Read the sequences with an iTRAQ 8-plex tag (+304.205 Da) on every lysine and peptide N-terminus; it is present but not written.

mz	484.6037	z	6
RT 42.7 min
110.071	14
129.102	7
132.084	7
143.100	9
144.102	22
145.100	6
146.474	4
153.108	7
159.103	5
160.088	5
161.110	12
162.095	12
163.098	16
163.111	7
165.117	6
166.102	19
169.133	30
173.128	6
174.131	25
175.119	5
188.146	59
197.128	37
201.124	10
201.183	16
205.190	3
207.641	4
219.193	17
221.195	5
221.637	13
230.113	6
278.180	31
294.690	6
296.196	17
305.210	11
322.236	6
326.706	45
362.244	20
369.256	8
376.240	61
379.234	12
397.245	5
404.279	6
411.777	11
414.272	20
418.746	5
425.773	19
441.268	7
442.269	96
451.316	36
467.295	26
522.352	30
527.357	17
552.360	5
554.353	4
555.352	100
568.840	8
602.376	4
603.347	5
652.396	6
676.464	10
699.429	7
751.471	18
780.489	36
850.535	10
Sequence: HIPVVTQGSNVQSLTQDDGVAK isolated at M+1 [0.85]
Modified residues: only the fixed ones
Elemental formula: C111[13C]14H209N35[15N]2O41
Calculated mass: 2900.5817 Da
Fragment ions:
451.316 → y1
522.352 → y2
442.269 → b1
221.637 → b1^2
555.352 → b2
278.180 → b2^2
326.706 → b3^2
751.471 → b4
376.240 → b4^2
850.535 → b5
425.773 → b5^2
568.840 → b8^2
467.295 → b6-H2O^2
603.347 → b9-H2O^2
414.272 → a1
527.357 → a2
169.133 → PV-CO internal
173.128 → VT-CO internal
197.128 → PV internal
201.124 → VT internal
230.113 → TQ internal
296.196 → PVV internal
397.245 → PVVT internal
110.071 → H immonium
305.210 → whole tag

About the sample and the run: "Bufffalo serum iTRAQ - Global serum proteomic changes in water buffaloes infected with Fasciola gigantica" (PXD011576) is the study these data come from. The sample derives from Bos taurus. The sample: material: serum; extract: abundant protein depletion (ProteoMiner), tryptic peptides. The digesting enzyme was trypsin. Instrument: LTQ Orbitrap (fragmentation by HCD).